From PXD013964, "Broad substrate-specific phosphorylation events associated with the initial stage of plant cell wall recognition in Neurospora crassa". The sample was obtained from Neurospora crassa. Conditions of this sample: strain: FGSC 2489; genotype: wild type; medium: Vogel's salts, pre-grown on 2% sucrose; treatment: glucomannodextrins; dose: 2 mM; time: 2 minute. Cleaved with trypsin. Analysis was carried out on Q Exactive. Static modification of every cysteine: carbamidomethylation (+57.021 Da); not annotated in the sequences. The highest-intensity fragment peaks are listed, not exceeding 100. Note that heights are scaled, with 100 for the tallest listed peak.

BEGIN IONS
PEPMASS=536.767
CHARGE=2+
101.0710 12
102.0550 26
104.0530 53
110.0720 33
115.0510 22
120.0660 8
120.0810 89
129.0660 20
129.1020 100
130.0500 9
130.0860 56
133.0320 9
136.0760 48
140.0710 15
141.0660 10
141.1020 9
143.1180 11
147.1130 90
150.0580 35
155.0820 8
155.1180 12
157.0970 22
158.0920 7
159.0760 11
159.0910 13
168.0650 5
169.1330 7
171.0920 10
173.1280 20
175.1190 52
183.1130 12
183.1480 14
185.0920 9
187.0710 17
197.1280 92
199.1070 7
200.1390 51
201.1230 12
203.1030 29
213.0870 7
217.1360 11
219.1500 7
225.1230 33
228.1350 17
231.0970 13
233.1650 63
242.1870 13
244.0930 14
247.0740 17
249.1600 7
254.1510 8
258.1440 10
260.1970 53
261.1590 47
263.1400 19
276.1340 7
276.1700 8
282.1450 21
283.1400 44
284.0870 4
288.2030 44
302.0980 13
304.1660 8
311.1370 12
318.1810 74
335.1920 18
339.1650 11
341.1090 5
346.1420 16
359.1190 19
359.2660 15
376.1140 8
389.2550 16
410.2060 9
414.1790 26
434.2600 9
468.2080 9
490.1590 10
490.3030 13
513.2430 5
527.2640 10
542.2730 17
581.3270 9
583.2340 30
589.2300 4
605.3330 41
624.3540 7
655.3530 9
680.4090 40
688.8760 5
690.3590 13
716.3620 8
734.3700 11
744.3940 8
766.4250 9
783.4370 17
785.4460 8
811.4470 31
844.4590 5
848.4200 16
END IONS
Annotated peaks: 101.07: Imm-Q, 102.06: Imm-E, 104.05: Imm-M, 129.10: y1-H2O, 130.09: y1-NH3, 147.11: y1, 197.13: a2, 225.12: b2, 228.14: internal IGG, 242.19: y2-H2O, 244.09: internal GGE, 254.15: a3, 260.20: y2, 282.15: b3, 284.09: internal GED-H2O, 302.10: internal GED, 339.17: b4, 346.14: internal DMV, 359.12: internal GGED, 359.27: y3, 376.11: internal EDM, 468.21: b5, 490.30: y4, 583.23: b6, 605.33: y5, 716.36: y6-H2O, 734.37: y6, 848.42: y8
Putative IDs:
  [Gln->pyro-Glu]-QIGGEDMVIK | near certain, 99%
Modified residues: cyclisation to pyroglutamate on the N-terminus
Formula: C46H77N11O16S
Monoisotopic mass: 1071.5270 Da
Share of listed intensity explained: 38%
Backbone bonds with an ion: 8 of 9
Protein: Succinate--CoA ligase [ADP-forming] subunit beta, mitochondrial (tca-9, Q9P567)
Location: 73-82
Protein's organism: Neurospora crassa
Order taken from the database: Q1-I2